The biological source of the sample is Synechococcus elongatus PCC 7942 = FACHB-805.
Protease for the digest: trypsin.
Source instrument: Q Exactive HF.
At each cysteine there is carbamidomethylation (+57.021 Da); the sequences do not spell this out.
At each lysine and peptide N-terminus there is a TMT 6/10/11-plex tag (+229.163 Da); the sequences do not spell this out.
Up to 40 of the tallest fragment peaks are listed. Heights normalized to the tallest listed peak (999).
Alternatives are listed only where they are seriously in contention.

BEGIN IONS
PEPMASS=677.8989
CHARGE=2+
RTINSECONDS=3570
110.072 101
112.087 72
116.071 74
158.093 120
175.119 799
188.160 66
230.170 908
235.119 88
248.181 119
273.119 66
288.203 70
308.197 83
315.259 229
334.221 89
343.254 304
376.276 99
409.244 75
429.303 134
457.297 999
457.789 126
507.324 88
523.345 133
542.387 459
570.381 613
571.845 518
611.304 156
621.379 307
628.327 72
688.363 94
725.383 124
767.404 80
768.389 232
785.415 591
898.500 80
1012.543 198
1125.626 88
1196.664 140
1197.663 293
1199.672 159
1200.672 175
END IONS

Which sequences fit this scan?
LNIPPLTSDR
Assignment confidence: confident
Close rivals: none in contention

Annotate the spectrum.
m/z 457.297: b2
m/z 230.170: intact tag
m/z 175.119: y1
m/z 570.381: b3
m/z 785.415: y7
m/z 542.387: a3
m/z 343.254: b1
m/z 768.389: y7-NH3
m/z 315.259: a1
m/z 1012.543: y9
m/z 611.304: internal PPLTSD
m/z 429.303: a2
m/z 158.093: y1-NH3
m/z 688.363: y6
m/z 308.197: internal IPP
m/z 767.404: y7-H2O
m/z 898.500: y8
m/z 409.244: internal PPLT
m/z 112.087: R-NH3 immonium
m/z 273.119: y2-NH3

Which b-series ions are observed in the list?
b1, b2 and b3.